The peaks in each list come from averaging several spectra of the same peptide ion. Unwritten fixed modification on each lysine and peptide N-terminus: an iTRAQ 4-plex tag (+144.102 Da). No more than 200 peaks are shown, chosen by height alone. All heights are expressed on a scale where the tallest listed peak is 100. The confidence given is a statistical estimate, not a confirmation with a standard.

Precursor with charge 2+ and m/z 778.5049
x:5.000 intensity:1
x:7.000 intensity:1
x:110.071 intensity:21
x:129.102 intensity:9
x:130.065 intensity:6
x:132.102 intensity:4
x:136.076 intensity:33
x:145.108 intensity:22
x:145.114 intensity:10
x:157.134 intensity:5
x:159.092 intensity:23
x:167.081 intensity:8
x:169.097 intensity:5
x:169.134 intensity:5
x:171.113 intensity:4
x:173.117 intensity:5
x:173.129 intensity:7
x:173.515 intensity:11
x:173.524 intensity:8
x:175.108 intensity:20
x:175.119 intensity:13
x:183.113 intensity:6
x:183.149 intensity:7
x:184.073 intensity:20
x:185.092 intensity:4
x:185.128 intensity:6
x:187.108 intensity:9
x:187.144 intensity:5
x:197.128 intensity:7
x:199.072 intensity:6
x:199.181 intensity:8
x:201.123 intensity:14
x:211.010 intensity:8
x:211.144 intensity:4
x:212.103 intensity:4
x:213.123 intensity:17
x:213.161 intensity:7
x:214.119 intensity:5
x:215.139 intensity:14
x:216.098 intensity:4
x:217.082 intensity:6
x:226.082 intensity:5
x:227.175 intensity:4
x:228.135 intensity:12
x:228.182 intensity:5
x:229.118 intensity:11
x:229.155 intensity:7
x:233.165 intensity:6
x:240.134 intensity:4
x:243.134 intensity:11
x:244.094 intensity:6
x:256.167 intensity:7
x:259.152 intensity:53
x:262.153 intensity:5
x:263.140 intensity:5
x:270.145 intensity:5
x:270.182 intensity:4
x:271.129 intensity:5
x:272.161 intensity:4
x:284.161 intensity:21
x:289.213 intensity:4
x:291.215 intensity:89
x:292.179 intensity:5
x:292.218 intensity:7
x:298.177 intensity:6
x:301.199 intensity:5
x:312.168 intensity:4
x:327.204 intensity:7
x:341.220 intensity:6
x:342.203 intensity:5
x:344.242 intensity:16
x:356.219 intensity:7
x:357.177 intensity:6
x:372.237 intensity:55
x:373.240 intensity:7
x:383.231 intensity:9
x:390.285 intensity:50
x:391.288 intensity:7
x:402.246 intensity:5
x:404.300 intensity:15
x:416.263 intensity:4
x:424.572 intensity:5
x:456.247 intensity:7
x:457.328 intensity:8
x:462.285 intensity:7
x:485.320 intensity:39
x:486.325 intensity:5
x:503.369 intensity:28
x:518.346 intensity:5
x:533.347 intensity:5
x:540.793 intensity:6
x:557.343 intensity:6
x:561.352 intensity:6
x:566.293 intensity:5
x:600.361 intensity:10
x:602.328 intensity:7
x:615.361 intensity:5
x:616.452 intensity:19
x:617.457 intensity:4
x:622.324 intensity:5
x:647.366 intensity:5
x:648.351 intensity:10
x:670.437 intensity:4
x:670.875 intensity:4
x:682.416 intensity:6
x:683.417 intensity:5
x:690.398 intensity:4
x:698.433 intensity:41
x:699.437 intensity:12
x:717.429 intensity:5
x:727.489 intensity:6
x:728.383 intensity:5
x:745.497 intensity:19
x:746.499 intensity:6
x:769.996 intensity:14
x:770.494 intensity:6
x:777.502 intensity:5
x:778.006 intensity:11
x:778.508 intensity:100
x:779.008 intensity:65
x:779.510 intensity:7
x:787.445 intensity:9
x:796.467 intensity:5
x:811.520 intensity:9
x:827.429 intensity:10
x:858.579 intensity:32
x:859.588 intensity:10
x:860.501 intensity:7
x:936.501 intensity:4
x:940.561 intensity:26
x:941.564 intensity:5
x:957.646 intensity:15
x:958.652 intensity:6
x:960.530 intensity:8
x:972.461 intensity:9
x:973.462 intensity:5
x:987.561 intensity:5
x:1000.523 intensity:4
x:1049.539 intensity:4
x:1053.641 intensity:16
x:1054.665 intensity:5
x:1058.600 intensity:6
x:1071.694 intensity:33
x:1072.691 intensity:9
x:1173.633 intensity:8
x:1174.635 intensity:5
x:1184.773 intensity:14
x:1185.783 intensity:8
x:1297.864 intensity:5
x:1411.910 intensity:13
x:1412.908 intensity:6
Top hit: NILNVLELLVK (very high, 99%)
Modified residues: only the fixed ones
Elemental formula: C67[13C]6H130N16[15N]2O18
Share of listed intensity explained: 57%
Order not shown by the fragments: none
Fragment assignments:
intact tag	145.108
internal-IL-CO	199.181
internal-VL	213.161
internal-NV	214.119
internal-LE-CO	215.139
internal-IL	227.175
internal-LN	228.135
internal-LE	243.134
b1	259.152
y1	291.215
y1 isotope	292.218
internal-LNV	327.204
internal-ILN	341.220
internal-VLE	342.203
a2	344.242
internal-LEL	356.219
b2	372.237
b2 isotope	373.240
y2	390.285
y2 isotope	391.288
internal-NVLE	456.247
a3	457.328
b3	485.320
b3 isotope	486.325
y3	503.369
y4	616.452
y4 isotope	617.457
a5	670.437
b5	698.433
b5 isotope	699.437
y5-H2O	727.489
y5	745.497
y5 isotope	746.499
precursor-NH3^2+	769.996
precursor-NH3^2+ isotope	770.494
precursor^2+	778.508
precursor^2+ isotope	779.008
precursor^2+ 2nd isotope	779.510
b6	811.520
y6	858.579
y6 isotope	859.588
b7	940.561
b7 isotope	941.564
y7	957.646
y7 isotope	958.652
b8	1053.641
y8-NH3	1054.665
y8	1071.694
y8 isotope	1072.691
y9	1184.773
y9 isotope	1185.783
y10	1297.864

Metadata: The material is from Plasmodium falciparum. These are HCD spectra.